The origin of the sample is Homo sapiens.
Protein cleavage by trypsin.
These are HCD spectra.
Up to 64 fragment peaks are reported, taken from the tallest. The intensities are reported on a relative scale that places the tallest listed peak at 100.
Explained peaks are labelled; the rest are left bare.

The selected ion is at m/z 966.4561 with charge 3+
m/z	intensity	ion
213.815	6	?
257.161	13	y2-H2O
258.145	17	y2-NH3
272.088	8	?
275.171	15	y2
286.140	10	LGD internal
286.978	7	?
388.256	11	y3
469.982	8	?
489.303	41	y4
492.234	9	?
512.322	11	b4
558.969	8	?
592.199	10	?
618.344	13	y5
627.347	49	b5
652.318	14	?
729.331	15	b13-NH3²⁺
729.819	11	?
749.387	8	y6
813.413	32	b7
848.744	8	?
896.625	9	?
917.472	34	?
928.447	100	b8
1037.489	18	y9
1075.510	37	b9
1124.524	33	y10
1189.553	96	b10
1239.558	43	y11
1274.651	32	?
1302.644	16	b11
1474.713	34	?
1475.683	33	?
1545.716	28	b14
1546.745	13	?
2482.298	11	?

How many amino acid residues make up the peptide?
It contains 26 residues.

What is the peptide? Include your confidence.
RLLEDGEDFNLGDALDSSNSMQ(+0.98)TIQK (almost certain, 98%)

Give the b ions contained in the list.
b4, b5, b7, b8, b9, b10, b11 and b14.